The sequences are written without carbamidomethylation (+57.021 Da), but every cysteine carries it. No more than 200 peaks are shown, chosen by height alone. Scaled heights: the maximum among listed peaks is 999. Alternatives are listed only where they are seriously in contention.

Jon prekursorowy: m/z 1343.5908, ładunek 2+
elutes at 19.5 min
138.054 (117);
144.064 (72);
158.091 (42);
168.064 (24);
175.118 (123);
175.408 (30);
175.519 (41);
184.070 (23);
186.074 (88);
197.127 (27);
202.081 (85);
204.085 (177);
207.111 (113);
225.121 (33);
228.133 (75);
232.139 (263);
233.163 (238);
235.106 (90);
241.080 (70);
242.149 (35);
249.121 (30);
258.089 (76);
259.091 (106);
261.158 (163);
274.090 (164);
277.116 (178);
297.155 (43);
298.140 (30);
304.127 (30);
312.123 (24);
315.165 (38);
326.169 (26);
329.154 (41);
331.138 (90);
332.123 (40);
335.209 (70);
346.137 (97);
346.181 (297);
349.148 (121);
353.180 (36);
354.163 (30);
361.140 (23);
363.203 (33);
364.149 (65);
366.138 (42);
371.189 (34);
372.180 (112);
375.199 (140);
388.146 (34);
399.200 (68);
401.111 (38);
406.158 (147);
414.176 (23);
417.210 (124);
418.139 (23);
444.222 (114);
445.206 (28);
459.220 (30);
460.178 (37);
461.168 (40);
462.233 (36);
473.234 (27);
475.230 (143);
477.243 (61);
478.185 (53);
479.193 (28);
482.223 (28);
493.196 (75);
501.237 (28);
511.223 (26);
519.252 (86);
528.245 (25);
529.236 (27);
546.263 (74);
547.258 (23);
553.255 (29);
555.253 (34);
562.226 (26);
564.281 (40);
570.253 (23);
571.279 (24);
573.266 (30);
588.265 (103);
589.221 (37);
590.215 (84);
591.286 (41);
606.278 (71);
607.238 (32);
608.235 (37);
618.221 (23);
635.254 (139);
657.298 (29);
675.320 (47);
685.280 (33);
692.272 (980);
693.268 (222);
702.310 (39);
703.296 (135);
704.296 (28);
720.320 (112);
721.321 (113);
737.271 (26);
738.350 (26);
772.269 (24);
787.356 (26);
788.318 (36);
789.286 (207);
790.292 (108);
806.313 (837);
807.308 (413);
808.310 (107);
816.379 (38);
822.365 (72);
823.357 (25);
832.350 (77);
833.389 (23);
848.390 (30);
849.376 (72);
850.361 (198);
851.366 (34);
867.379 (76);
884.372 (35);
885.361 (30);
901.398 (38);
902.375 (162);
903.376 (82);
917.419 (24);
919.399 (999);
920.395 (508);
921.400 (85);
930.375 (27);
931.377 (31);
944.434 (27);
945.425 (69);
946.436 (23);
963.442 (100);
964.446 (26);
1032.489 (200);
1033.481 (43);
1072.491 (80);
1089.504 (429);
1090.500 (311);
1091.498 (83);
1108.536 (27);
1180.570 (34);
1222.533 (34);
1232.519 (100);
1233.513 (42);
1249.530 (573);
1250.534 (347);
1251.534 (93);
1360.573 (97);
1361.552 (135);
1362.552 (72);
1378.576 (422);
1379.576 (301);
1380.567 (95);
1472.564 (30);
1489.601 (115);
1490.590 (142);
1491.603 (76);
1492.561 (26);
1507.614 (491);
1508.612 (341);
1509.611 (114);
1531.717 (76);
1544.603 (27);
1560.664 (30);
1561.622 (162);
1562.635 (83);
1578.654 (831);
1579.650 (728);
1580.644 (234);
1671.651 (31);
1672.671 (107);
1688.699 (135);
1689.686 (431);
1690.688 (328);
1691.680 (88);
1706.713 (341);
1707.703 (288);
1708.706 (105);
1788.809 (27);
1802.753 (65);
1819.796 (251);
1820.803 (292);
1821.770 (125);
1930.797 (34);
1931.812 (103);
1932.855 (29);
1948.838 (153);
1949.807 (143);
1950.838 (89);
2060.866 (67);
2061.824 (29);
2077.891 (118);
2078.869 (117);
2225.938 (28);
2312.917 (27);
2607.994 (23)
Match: FLNSFEELQAEECGILNGCENGR (0.99)
PTMs: only the fixed ones
Elemental formula: C112H172N32O41S2
Intensity explained: 75%
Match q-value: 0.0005
Protein's organism: Homo sapiens
Neutral mass: 2685.167 Da
Stretches of unproven order: F1-L2
Peak assignments: 175.118 = y1, 232.139 = y2, 346.181 = y3, 475.230 = y4, 635.254 = y5, 692.272 = y6, 806.313 = y7, 919.399 = y8, 1032.489 = y9, 1089.504 = y10, 1249.530 = y11, 1378.576 = y12, 1507.614 = y13, 1578.654 = y14, 1706.713 = y15, 1819.796 = y16, 1948.838 = y17, 2077.891 = y18, 261.158 = b2, 375.199 = b3, 462.233 = b4, 738.350 = b6, 867.379 = b7, 1108.536 = b9, 158.091 = y1-NH3, 329.154 = y3-NH3, 618.221 = y5-NH3, 789.286 = y7-NH3, 901.398 = y8-H2O, 902.375 = y8-NH3, 1072.491 = y10-NH3, 1232.519 = y11-NH3, 1360.573 = y12-H2O, 1361.552 = y12-NH3, 1489.601 = y13-H2O, 1490.590 = y13-NH3, 1561.622 = y14-NH3, 1688.699 = y15-H2O, 1689.686 = y15-NH3, 1802.753 = y16-NH3, 1931.812 = y17-NH3, 2060.866 = y18-NH3, 444.222 = b4-H2O, 445.206 = b4-NH3, 591.286 = b5-H2O, 721.321 = b6-NH3, 849.376 = b7-H2O, 850.361 = b7-NH3, 963.442 = b8-NH3, 233.163 = a2, 184.070 = int. NS-H2O, 202.081 = int. NS, 207.111 = int. SF-CO, 228.133 = int. LN, 235.106 = int. SF, 241.080 = int. EE-H2O, 242.149 = int. LQ, 249.121 = int. FE-CO, 259.091 = int. EE, 277.116 = int. FE, 297.155 = int. LNS-H2O, 315.165 = int. LNS, 331.138 = int. NSF-H2O, 346.137 = int. SFE-H2O, 349.148 = int. NSF, 353.180 = int. ELQ-H2O, 364.149 = int. SFE, 371.189 = int. ELQ, 388.146 = int. FEE-H2O, 406.158 = int. FEE, 790.292 = y7-NH3 isotope, 851.366 = b7-NH3 isotope, 903.376 = y8-NH3 isotope, 920.395 = y8 isotope, 921.400 = y8 2nd isotope, 964.446 = b8-NH3 isotope, 1090.500 = y10 isotope, 1091.498 = y10 2nd isotope, 1233.513 = y11-NH3 isotope, 1250.534 = y11 isotope, 1251.534 = y11 2nd isotope, 1362.552 = y12-NH3 isotope, 1379.576 = y12 isotope, 1380.567 = y12 2nd isotope, 1491.603 = y13-NH3 isotope, 1508.612 = y13 isotope, 1509.611 = y13 2nd isotope, 1562.635 = y14-NH3 isotope, 1579.650 = y14 isotope, 1580.644 = y14 2nd isotope, 1690.688 = y15-NH3 isotope, 1691.680 = y15-NH3 2nd isotope, 1707.703 = y15 isotope, 1708.706 = y15 2nd isotope, 1820.803 = y16 isotope

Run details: Source organism: Homo sapiens. Recorded for this sample: strain: HEK293T; material: recombinant protein purified from conditioned medium; genotype: wild type; protein: LTBP1. The proteins underwent trypsin digestion. Run on Q Exactive, fragmented with HCD.